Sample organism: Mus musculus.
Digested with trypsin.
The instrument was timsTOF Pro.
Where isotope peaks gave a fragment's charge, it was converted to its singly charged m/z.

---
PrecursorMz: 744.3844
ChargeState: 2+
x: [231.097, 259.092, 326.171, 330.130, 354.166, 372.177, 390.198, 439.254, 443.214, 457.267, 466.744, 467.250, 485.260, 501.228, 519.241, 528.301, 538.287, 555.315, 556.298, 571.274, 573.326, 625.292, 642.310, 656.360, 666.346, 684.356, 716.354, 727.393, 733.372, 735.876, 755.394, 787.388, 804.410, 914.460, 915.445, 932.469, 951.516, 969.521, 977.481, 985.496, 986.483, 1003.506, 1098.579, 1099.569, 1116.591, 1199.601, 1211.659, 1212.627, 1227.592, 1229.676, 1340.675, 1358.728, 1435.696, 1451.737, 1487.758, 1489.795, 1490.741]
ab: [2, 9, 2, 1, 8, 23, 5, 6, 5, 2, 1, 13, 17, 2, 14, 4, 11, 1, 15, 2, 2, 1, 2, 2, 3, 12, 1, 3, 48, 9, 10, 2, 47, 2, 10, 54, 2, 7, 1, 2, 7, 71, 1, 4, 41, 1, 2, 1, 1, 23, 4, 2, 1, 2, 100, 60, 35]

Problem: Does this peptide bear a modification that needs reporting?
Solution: Yes: hydroxyisobutyrylation on K8.

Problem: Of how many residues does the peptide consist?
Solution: The peptide has 12 residues.

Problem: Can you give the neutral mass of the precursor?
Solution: First m/z − 1.00728, then × 2: 1486.754 Da.

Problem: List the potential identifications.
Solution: EEILAQAK(hib)ENEK, 90%

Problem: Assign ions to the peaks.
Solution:
mz,ion
390.20,y3
519.24,y4
733.37,y5
804.41,y6
932.47,y7
1003.51,y8
1116.59,y9
1229.68,y10
1358.73,y11
259.09,b2
372.18,b3
485.26,b4
556.30,b5
684.36,b6
755.39,b7
969.52,b8
1098.58,b9
501.23,y4-H2O
787.39,y6-NH3
914.46,y7-H2O
915.45,y7-NH3
985.50,y8-H2O
986.48,y8-NH3
1099.57,y9-NH3
1211.66,y10-H2O
354.17,b3-H2O
467.25,b4-H2O
538.29,b5-H2O
666.35,b6-H2O
951.52,b8-H2O
231.10,a2
457.27,a4
528.30,a5
656.36,a6
735.88,precursor-NH3++
1487.76,precursor

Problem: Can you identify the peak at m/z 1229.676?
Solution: Identity of m/z 1229.676: y10 - the last 10 residues (ILAQAKENEK), charge 1+.

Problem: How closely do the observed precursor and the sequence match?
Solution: Using the theoretical m/z of 744.3830, one obtains an error of +1.8 ppm.